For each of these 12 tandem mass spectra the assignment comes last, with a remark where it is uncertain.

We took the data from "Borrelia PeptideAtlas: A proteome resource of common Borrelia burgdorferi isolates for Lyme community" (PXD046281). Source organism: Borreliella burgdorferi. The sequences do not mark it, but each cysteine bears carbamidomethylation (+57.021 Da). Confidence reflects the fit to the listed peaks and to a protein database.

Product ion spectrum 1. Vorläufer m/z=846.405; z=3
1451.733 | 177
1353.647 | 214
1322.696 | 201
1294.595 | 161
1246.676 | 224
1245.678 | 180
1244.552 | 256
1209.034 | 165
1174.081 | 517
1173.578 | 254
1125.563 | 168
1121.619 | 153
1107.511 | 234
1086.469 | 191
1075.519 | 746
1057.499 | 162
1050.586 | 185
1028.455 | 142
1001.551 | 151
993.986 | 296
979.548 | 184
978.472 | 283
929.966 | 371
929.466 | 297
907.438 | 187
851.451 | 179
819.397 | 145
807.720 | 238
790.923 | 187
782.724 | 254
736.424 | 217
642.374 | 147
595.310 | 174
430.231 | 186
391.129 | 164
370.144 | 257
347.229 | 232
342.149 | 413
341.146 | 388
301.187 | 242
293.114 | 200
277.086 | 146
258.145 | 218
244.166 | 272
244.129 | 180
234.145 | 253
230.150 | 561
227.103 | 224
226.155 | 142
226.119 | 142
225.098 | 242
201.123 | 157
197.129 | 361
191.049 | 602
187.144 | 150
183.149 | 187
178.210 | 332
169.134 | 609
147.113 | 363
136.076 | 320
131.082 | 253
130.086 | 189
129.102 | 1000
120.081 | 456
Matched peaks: 120.08 is imm(F) | 129.10 is y(1)-H2O | 130.09 is y(1)-NH3 | 136.08 is imm(Y) | 147.11 is y(1) | 234.15 is y(2) | 347.23 is y(3) | 736.42 is y(6) | 782.72 is y(20)+++ | 851.45 is y(7) | 929.47 is y(16)++ | 929.97 is y(16)++ iso1 | 979.55 is y(8) | 993.99 is y(17)++ | 1050.59 is y(9) | 1075.52 is y(18)++ | 1086.47 is b(18)-NH3++ | 1121.62 is y(10) | 1173.58 is y(20)++ | 1174.08 is y(20)++ iso1 | 1322.70 is y(12) | 1451.73 is y(13)
Proposed sequence: [+42.0106]-M[+15.9949]PVYEYDKESNAAKDFLELSK selected as M+2
Confidence: firm

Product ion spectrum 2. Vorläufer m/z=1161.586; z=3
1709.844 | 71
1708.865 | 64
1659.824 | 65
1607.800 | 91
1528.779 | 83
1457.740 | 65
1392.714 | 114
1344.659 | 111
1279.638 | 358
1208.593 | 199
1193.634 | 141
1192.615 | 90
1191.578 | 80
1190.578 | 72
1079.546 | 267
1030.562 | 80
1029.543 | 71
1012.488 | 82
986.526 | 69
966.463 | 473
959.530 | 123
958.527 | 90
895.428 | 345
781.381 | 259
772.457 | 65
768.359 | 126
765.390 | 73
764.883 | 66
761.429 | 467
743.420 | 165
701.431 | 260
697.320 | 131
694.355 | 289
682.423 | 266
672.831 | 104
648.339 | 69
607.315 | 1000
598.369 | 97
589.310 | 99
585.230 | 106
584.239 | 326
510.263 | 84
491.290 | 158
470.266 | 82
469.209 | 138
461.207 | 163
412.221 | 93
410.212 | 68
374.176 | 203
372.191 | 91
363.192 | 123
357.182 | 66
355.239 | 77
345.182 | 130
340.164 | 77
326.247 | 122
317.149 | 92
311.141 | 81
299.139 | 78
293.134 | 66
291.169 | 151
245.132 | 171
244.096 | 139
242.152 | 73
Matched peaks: nothing assigned
Proposed sequence: none found

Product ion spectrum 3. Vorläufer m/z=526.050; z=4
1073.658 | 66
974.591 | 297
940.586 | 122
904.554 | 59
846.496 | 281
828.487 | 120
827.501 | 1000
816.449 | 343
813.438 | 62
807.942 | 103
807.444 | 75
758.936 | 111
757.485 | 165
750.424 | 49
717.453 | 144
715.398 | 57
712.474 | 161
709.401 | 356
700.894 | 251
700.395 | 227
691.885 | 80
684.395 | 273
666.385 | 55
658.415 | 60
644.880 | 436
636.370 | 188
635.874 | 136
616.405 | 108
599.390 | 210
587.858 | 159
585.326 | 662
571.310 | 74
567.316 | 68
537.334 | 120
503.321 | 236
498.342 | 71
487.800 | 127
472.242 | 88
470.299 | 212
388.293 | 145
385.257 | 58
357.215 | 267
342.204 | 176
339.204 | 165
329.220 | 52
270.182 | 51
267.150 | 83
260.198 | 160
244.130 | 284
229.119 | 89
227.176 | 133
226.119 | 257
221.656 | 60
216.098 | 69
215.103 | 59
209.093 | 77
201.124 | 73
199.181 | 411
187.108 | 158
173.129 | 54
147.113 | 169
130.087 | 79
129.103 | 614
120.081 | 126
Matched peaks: nothing assigned
Proposed sequence: no confident match

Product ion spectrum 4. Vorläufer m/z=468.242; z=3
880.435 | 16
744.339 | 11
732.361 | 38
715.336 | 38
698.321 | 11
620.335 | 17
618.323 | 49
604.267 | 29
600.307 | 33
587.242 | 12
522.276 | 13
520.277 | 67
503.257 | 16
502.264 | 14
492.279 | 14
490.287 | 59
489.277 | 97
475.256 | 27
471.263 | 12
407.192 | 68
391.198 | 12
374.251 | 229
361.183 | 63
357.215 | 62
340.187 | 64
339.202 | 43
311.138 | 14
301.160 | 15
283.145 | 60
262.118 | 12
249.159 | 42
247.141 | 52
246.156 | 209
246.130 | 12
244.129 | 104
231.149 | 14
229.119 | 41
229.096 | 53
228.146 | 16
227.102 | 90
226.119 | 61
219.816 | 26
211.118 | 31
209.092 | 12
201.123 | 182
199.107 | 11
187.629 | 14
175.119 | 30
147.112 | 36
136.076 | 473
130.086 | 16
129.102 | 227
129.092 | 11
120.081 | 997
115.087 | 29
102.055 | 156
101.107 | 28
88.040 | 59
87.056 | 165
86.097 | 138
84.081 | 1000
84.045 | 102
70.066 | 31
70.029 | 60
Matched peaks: nothing assigned
Proposed sequence: none found

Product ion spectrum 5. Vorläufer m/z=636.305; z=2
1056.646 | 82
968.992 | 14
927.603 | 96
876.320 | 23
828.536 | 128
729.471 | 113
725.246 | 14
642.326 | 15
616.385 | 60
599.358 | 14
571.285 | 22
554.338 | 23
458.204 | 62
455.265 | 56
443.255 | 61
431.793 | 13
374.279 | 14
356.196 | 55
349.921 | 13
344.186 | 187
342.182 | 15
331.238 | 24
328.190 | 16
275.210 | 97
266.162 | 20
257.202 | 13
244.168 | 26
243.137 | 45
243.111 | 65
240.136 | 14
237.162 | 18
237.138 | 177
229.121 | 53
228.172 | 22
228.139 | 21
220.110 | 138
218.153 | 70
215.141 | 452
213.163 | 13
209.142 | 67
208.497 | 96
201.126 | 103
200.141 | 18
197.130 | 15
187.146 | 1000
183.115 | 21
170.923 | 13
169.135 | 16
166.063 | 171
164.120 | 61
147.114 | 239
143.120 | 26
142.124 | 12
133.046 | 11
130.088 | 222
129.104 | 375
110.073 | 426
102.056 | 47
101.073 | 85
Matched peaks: nothing assigned
Proposed sequence: unidentified

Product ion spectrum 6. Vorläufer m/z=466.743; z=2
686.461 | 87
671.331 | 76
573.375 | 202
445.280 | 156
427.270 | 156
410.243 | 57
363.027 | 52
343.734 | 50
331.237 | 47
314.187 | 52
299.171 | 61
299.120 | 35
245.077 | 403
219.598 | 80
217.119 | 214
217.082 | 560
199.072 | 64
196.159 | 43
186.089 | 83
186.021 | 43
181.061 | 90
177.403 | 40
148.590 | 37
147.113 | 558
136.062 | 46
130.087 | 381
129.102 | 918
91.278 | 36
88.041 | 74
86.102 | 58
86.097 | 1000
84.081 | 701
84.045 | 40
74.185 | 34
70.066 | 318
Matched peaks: 84.08 is imm(K-NH3) | 86.10 is imm(L/I) | 129.10 is y(1)-H2O | 130.09 is y(1)-NH3 | 147.11 is y(1) | 217.08 is a(2) | 245.08 is b(2) | 299.17 is internal AIN | 314.19 is internal NKA | 427.27 is y(4)-H2O | 445.28 is y(4) | 573.38 is y(5) | 671.33 is b(6)
Proposed sequence: [+42.0106]-N[+0.9840]SNKAINK selected as M+1
Confidence: fair
Competing matches: [+42.0106]-NSN[+0.9840]KAINK selected as M+1, speculative

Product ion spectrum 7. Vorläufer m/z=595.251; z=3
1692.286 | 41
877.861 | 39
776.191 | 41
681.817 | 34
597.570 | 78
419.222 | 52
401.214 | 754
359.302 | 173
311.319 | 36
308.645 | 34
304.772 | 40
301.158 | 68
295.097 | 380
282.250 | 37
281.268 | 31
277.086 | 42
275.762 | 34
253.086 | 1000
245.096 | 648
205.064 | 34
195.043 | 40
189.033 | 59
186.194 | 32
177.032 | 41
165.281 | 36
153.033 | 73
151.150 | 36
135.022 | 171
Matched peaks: nothing assigned
Proposed sequence: no peptide assigned

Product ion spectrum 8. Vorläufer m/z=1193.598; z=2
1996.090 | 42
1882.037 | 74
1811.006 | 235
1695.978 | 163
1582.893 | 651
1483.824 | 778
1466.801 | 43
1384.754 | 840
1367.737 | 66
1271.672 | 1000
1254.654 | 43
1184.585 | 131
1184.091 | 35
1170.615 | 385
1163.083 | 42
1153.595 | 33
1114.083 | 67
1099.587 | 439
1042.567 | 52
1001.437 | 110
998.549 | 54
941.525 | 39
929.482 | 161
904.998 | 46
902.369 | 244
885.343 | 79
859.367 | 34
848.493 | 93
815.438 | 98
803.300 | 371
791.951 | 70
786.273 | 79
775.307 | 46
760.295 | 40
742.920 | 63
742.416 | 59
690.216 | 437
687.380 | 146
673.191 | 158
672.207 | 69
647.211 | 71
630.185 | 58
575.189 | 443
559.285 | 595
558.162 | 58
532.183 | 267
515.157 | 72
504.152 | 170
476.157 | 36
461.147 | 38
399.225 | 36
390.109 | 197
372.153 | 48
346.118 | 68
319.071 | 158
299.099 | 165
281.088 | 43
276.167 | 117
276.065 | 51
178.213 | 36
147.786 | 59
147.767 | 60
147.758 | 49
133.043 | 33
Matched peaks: nothing assigned
Proposed sequence: unidentified

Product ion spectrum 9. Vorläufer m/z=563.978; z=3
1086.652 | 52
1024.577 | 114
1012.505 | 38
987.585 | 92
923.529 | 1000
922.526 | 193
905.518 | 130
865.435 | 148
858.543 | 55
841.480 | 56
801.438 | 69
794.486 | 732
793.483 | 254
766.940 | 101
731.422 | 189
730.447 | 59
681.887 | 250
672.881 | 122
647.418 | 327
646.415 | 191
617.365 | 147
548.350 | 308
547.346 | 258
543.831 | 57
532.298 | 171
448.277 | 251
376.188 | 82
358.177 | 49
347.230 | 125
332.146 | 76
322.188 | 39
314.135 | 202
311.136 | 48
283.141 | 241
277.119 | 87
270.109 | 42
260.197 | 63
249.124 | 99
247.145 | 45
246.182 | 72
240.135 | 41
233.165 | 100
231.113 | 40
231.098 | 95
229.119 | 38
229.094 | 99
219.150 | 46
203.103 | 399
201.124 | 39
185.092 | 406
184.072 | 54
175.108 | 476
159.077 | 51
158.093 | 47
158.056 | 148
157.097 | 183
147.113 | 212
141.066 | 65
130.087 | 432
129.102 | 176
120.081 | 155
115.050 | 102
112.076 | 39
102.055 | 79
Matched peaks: 102.06 is imm(E) | 120.08 is imm(F) | 129.10 is y(1)-H2O | 130.09 is y(1)-NH3 | 147.11 is y(1) | 246.18 is y(2) | 543.83 is y(9)++ | 617.37 is y(10)++ | 672.88 is y(11)-H2O++ | 681.89 is y(11)++ | 730.45 is y(6) | 731.42 is y(12)++ | 766.94 is y(13)++ | 858.54 is y(7) | 987.59 is y(8) | 1086.65 is y(9)
Proposed sequence: [+42.0106]-NAVEFVEKNKEIVK selected as M+1
Confidence: fair
Competing matches: [+42.0106]-N[+0.9840]AVEFVEKNKEIVK, speculative

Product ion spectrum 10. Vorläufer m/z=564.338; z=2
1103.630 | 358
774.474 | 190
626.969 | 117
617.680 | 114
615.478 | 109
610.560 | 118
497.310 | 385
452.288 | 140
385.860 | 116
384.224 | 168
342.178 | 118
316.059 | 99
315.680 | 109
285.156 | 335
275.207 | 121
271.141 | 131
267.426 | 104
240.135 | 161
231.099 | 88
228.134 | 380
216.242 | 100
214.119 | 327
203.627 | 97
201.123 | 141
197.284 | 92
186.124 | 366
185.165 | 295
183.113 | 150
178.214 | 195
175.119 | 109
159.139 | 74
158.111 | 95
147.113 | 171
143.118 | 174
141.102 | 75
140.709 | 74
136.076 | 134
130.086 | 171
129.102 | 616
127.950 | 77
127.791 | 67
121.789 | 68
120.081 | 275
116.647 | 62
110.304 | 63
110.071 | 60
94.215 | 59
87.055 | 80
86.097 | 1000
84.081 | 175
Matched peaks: nothing assigned
Proposed sequence: no confident match

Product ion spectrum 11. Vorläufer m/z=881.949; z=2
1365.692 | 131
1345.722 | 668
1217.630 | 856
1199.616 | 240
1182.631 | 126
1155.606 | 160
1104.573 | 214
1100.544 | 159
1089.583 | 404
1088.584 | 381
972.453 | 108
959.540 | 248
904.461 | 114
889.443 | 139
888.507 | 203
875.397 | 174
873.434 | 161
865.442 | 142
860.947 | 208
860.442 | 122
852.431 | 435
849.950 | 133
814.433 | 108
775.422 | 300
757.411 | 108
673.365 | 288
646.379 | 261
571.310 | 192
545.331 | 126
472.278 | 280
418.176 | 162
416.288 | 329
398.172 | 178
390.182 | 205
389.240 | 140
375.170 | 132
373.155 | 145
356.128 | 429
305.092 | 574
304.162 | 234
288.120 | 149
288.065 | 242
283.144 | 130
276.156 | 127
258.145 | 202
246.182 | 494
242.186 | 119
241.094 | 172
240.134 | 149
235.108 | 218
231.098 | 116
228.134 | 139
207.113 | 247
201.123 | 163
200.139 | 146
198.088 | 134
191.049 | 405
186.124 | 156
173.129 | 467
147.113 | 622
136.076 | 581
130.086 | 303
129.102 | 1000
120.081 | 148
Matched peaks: 129.10 is y(1)-H2O | 130.09 is y(1)-NH3 | 147.11 is y(1) | 231.10 is internal ET | 240.13 is internal KE-H2O | 242.19 is internal IK | 246.18 is y(2) | 258.15 is internal KE | 288.12 is internal TEG | 416.29 is y(4) | 545.33 is y(5) | 646.38 is y(6) | 673.37 is y(12)++ | 757.41 is y(7)-H2O | 775.42 is y(7) | 849.95 is p-CH4SO++ | 873.43 is p-NH3++ | 888.51 is y(8) | 959.54 is y(9) | 1088.58 is y(10) | 1089.58 is y(10) iso1 | 1199.62 is y(11)-H2O | 1217.63 is y(11) | 1345.72 is y(12)
Proposed sequence: [+42.0106]-M[+15.9949]N[+0.9840]IKEEAIETEGIVK
Confidence: good

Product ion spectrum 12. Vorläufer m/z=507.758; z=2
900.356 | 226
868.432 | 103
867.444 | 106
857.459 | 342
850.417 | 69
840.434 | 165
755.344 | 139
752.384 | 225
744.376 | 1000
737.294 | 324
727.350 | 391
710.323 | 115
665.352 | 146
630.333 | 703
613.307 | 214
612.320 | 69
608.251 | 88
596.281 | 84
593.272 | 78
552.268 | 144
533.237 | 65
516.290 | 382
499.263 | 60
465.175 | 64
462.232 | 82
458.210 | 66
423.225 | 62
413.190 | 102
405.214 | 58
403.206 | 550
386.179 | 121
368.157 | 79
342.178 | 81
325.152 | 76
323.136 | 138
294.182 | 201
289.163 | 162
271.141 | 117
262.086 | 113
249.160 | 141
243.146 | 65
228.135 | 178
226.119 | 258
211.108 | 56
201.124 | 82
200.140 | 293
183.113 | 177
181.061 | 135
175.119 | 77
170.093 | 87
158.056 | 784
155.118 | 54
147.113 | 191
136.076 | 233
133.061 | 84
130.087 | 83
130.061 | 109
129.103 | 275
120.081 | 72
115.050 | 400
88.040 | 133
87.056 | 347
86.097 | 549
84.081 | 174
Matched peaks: 86.10 is imm(L/I) | 87.06 is imm(N) | 115.05 is y(1)-H2O | 133.06 is y(1) | 289.16 is y(2) | 342.18 is internal LNN | 386.18 is y(3)-NH3 | 403.21 is y(3) | 499.26 is y(4)-NH3 | 516.29 is y(4) | 613.31 is y(5)-NH3 | 630.33 is y(5) | 727.35 is y(6)-NH3 | 744.38 is y(6) | 840.43 is y(7)-NH3 | 857.46 is y(7)
Proposed sequence: [+42.0106]-NLNNINRN selected as M+1
Confidence: good
Competing matches: [+42.0106]-N[+0.9840]LNNINRN, speculative